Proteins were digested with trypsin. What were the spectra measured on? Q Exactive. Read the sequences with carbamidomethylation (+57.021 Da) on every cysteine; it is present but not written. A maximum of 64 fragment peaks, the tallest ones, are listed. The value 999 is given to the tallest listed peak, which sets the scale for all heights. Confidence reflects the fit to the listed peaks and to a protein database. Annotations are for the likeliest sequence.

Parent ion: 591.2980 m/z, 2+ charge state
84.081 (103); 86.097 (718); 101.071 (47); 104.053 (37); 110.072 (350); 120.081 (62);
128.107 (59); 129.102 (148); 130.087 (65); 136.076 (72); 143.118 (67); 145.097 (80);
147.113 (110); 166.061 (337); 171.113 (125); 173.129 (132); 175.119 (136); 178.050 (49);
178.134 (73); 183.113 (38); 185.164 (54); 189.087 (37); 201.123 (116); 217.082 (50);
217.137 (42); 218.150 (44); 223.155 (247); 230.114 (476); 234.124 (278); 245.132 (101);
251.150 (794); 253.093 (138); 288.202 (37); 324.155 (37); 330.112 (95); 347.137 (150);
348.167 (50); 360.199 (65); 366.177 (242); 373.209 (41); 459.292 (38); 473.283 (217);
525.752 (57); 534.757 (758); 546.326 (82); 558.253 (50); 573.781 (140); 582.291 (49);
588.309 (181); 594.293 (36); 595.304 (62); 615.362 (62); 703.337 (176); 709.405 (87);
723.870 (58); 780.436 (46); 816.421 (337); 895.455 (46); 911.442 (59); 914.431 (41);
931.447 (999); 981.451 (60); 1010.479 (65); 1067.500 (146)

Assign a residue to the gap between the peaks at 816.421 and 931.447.
Spacing 115.026 -> aspartate (D), residue mass 115.027.

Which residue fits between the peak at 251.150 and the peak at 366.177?
A residue mass of 115.027, that of aspartate (D), matches the observed gap of 115.027.

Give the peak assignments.
86.097 [imm(L/I)], 110.072 [imm(H)], 175.119 [y1], 223.155 [a2], 251.150 [b2], 253.093 [int(HD)], 348.167 [b3-18], 360.199 [y3], 366.177 [b3], 473.283 [y4], 525.752 [y9-18(2+)], 534.757 [y9(2+)], 582.291 [p-18(2+)], 588.309 [y5], 594.293 [b5], 703.337 [y6], 816.421 [y7], 931.447 [y8]

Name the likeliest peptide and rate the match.
LHDLDDIANR
Match probability: 0.99

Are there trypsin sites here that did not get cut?
The peptide contains none.

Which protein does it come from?
phosphoenolpyruvate--protein phosphotransferase (ptsP, A0A9W6GRF6, Methylocystis echinoides), residues 324 to 333 (not unique: other genes encoding it, 1).